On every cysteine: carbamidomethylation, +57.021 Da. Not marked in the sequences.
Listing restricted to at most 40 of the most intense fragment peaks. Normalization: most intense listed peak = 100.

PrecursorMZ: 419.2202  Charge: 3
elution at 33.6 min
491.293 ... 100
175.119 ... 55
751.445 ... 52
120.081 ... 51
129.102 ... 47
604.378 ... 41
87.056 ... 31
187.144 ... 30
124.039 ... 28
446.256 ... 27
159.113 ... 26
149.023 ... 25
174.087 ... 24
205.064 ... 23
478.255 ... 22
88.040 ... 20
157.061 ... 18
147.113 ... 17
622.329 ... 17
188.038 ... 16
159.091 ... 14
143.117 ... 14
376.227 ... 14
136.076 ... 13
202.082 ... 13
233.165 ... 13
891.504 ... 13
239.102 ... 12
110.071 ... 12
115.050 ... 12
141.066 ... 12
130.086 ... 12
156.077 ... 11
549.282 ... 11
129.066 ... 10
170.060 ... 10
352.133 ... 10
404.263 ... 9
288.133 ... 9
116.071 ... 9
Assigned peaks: 175.119 y1 | 404.263 y3 | 491.293 y4 | 604.378 y5 | 751.445 y6 | 376.227 y6++ | 478.255 y8++ | 202.082 b2 | 891.504 y8-CH4SO | 446.256 y8-CH4SO++ | 87.056 a1 | 174.087 a2 | 205.064 internal-GM(ox) | 352.133 internal-GM(ox)F | 120.081 immonium F
Leading candidate: NSVGM(ox)FISTKR (99%)
Chemical formula: C53H90N16O17S | Calculated monoisotopic mass: 1254.6391 Da | Explained intensity: 54% | Order taken from the database: N1-S2, G4-M5, T9-K10

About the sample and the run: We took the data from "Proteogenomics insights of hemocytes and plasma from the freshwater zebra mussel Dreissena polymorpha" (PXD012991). The sample originates from Dreissena polymorpha. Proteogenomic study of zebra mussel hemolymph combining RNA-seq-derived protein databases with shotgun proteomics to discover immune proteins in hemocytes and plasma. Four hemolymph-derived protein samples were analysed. Protease: trypsin. Data acquired on Q Exactive.